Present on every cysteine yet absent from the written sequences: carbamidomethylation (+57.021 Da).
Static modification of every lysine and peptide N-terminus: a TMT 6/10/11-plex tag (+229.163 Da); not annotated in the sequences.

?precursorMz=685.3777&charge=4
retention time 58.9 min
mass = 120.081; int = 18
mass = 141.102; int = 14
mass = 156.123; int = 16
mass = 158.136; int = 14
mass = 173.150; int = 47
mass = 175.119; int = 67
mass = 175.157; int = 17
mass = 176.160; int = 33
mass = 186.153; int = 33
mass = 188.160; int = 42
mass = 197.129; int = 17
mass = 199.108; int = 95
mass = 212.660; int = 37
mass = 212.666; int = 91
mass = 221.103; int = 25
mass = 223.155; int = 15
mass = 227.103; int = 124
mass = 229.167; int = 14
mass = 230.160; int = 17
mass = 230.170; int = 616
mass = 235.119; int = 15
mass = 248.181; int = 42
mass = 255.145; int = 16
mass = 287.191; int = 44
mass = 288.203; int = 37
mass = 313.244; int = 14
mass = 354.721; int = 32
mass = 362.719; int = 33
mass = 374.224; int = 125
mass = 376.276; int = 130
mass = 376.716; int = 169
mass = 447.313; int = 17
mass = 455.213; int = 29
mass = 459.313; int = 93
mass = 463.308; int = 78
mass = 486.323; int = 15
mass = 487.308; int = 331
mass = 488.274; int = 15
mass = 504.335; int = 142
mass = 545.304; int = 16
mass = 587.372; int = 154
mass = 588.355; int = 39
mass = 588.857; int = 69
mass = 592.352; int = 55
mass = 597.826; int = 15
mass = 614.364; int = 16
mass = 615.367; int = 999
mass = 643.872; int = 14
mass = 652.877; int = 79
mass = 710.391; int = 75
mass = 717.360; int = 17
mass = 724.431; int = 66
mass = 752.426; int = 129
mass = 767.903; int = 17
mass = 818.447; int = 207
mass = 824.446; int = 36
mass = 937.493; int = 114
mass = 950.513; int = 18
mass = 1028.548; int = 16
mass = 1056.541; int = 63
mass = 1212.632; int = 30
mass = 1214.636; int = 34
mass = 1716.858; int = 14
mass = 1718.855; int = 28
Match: GSIQHLPELDDEKPEESK, probability 0.99
Modified residues: only the fixed ones | Calculated mass: 2737.4743 Da | Mass error: +2.7 ppm | Explained intensity: 76% | Backbone bonds with an ion: 15 of 17 | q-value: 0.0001 | Source protein: Fetuin-B (Fetub, Q9QXC1) | Residues: 305-322 | Taxon: Mus musculus | Precursor neutral mass: 2737.482 Da
Annotation: {"199.108": "internal PE-CO", "223.155": "y(2)-H2O++", "227.103": "internal PE", "230.170": "tag ion", "287.191": "b(1)", "374.224": "b(2)", "376.276": "y(1)", "376.716": "b(5)++", "455.213": "internal PELD", "459.313": "a(3)", "463.308": "y(2)", "487.308": "b(3)", "587.372": "a(4)", "588.355": "y(6)++", "592.352": "y(3)", "615.367": "b(4)", "643.872": "y(7)-H2O++", "652.877": "y(7)++", "710.391": "y(8)++", "717.360": "internal DDEK", "724.431": "a(5)", "752.426": "b(5)", "767.903": "y(9)++", "818.447": "y(5)", "824.446": "y(10)++", "937.493": "y(12)++"}

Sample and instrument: Species of origin: Mus musculus. Experimental condition: material: liver. enzyme=trypsin. The experiment used Q Exactive HF as its mass spectrometer.